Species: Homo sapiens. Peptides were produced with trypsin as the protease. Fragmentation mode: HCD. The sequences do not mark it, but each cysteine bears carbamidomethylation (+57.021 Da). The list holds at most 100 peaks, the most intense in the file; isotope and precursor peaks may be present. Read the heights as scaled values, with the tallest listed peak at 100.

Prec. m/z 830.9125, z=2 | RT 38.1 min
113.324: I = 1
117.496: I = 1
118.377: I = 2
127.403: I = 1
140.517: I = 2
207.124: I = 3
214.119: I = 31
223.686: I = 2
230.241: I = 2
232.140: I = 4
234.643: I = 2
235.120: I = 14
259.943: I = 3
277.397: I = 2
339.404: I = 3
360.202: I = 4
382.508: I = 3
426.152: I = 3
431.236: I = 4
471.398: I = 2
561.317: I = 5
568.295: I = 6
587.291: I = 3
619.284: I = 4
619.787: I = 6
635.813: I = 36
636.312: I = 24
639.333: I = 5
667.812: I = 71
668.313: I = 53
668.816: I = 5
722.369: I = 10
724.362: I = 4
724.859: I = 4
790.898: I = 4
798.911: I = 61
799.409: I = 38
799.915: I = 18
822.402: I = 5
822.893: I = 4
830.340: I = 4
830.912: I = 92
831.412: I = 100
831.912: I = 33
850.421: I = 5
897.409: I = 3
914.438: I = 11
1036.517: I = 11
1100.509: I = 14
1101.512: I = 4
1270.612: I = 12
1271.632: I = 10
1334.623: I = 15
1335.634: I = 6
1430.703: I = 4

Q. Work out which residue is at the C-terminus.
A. That is arginine (R).

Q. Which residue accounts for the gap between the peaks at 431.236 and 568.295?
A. The interval measures 137.059 and matches histidine (H), residue mass 137.059.

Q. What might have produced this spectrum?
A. VNIPHWQM[Oxidation]AHAQGR (0.99)

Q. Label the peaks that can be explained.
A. PH-CO internal at 207.124, b2 at 214.119, y2 at 232.140, PH internal at 235.120, y3 at 360.202, y4 at 431.236, b5 at 561.317, y5 at 568.295, y10-CH4SO^2 at 587.291, y10^2 at 619.284, y10^2 iso1 at 619.787, y11-CH4SO^2 at 635.813, y11-CH4SO^2 iso1 at 636.312, y6 at 639.333, y11^2 at 667.812, y11^2 iso1 at 668.313, y11^2 iso2 at 668.816, y7-CH4SO at 722.369, y12^2 at 724.362, y12^2 iso1 at 724.859, precursor-CH4SO^2 at 798.911, precursor-CH4SO^2 iso1 at 799.409, precursor-CH4SO^2 iso2 at 799.915, precursor-NH3^2 at 822.402, precursor^2 at 830.912, precursor^2 iso1 at 831.412, precursor^2 iso2 at 831.912, y8-NH3 at 897.409, y8 at 914.438, y9-CH4SO at 1036.517, y9 at 1100.509, y9 iso1 at 1101.512, y11 at 1334.623, y11 iso1 at 1335.634

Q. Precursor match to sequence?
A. theoretical_mz=830.9099; error=+3.1 ppm.

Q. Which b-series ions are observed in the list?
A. b2 and b5.

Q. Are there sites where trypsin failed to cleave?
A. It has none.

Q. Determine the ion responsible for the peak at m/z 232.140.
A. That's y2 at m/z 232.140, in other words the last 2 residues (GR), charge 1+.